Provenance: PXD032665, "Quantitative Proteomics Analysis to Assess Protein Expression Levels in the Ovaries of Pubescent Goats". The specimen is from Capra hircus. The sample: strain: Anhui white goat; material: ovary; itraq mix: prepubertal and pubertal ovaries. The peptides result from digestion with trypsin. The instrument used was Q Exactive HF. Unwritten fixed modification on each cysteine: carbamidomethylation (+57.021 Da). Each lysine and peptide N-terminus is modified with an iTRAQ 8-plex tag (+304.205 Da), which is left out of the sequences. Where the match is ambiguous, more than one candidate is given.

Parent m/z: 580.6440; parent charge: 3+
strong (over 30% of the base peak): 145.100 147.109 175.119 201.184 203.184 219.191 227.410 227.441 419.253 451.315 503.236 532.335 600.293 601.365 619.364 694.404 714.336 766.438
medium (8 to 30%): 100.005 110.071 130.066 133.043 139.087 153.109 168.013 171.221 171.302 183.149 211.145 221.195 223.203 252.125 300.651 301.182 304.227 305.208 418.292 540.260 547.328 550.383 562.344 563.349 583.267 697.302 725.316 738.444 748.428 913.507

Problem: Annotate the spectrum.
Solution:
175.119 → y1
503.236 → y4
252.125 → y4 2+
600.293 → y5
300.651 → y5 2+
714.336 → y6
419.253 → b1
532.335 → b2
619.364 → b3
766.438 → b4
913.507 → b5
583.267 → y5-NH3
697.302 → y6-NH3
601.365 → b3-H2O
748.428 → b4-H2O
738.444 → a4
133.043 → immonium C(cam)

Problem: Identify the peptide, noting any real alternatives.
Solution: NLSFFLNPPCAR (very strong, 99%)

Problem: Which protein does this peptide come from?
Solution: Signal transducer and activator of transcription (STAT1, A0A452E189), residues 568 to 579 (shared; other genes: 9).

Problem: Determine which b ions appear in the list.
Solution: b1, b2, b3, b4 and b5.